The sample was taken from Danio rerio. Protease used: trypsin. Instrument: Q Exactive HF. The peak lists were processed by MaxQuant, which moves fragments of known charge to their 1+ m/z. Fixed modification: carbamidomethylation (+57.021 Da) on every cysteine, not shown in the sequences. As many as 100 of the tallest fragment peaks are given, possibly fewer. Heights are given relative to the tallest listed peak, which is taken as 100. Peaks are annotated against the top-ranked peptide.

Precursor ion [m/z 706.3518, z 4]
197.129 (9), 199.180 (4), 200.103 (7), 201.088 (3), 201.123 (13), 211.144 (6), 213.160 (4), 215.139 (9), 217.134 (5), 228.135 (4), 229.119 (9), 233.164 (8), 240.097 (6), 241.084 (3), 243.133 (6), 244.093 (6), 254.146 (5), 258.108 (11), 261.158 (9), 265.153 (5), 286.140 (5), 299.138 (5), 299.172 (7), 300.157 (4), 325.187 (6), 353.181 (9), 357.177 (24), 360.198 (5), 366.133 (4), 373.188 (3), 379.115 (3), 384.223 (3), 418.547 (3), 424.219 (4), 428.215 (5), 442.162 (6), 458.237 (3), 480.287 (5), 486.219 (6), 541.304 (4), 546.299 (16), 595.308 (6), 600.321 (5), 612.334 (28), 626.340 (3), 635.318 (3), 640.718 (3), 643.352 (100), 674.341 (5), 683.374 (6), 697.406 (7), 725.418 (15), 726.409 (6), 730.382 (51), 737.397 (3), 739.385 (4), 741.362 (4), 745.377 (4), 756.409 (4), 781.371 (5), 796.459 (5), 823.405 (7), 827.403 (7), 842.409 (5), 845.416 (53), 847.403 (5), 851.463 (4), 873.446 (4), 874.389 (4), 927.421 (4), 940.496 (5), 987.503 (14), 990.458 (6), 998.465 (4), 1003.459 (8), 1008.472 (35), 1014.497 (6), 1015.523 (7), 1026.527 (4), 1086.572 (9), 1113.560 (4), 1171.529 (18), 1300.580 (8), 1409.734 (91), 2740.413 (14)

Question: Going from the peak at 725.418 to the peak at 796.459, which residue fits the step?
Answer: Peak-to-peak difference 71.041; matches alanine (A), residue mass 71.037.

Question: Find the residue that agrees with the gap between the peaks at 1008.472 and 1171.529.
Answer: The spacing comes out at 163.057. That corresponds to tyrosine (Y), residue mass 163.063.

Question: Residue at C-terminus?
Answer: R, arginine.

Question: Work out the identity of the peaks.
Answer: 360.198: y3+, 546.299: y5+, 643.352: y6+, 730.382: y7+, 845.416: y8+, 1008.472: y9+, 1171.529: y10+, 1300.580: y11+, 229.119: b2+, 357.177: b3+, 541.304: b5+, 612.334: b6+, 725.418: b7+, 796.459: b8+, 1409.734: b13+, 827.403: y8-H2O+, 990.458: y9-H2O+, 595.308: b6-NH3+, 201.123: a2+, 200.103: internal AQ, 215.139: internal EL-CO, 228.135: internal LN, 240.097: internal EQ-H2O, 243.133: internal EL, 244.093: internal NE, 258.108: internal EQ, 366.133: internal YDS, 384.223: internal QIAA, 442.162: internal YYD, 486.219: internal ELNE

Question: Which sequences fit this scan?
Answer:
#1 VEQIAAIAQELNELEYYDSPSVNAR [0.99]

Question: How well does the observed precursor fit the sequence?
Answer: Taking 706.3515 as the calculated m/z, the error equals +0.4 ppm.

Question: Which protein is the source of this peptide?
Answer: Alpha-actinin-1 isoform X6 (actn1, A0AB32T375), residues 461 to 485.

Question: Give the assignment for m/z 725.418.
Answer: m/z 725.418 is b7+: the first 7 residues (VEQIAAI), charge 1+.

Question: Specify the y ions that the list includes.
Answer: y3, y5, y6, y7, y8, y9, y10 and y11.